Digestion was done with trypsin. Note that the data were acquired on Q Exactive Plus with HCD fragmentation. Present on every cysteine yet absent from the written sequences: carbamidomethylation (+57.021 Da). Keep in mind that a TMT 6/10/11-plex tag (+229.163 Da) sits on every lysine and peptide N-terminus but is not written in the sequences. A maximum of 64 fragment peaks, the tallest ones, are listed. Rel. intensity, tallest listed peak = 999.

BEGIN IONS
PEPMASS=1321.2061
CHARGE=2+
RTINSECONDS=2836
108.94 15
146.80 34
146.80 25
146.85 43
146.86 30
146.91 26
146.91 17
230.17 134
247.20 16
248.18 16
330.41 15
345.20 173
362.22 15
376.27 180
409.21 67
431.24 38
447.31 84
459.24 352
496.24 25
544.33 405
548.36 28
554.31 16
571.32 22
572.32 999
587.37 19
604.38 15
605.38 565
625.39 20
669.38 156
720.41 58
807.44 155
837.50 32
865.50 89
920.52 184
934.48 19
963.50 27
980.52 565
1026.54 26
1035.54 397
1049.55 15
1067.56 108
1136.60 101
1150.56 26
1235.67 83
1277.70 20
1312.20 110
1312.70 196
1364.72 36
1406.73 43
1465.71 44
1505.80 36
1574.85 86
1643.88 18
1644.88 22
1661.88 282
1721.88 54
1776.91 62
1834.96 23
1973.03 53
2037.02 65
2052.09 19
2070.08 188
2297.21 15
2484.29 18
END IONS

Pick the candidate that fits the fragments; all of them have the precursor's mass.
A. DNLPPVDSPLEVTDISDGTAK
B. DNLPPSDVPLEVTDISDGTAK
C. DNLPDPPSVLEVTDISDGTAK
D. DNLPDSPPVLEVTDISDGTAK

DNLPPVDSPLEVTDISDGTAK (A). b and y ions with a match: 30 for A, 26 for B, 24 for C and 24 for D.

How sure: 0.99
Ion assignments: 230.17 intact tag, 345.20 b1, 376.27 y1, 409.21 PPVD internal, 431.24 a2, 447.31 y2, 459.24 b2, 496.24 PPVDS internal, 544.33 a3, 548.36 y3, 554.31 b3-H2O, 572.32 b3, 587.37 y4-H2O, 605.38 y4, 669.38 b4, 720.41 y5, 807.44 y6, 837.50 a6, 865.50 b6, 920.52 y7, 963.50 b7-NH3, 980.52 b7, 1026.54 y18-H2O(2+), 1035.54 y8, 1049.55 b8-H2O, 1067.56 b8, 1136.60 y9, 1235.67 y10, 1277.70 b10, 1312.20 prec-H2O(2+), 1312.70 prec-NH3(2+), 1364.72 y11, 1406.73 b11, 1505.80 b12, 1574.85 y13, 1643.88 y14-H2O, 1644.88 y14-H2O M+1, 1661.88 y14, 1721.88 b14, 1776.91 y15, 1834.96 b15, 1973.03 y17, 2037.02 b17, 2070.08 y18, 2297.21 y20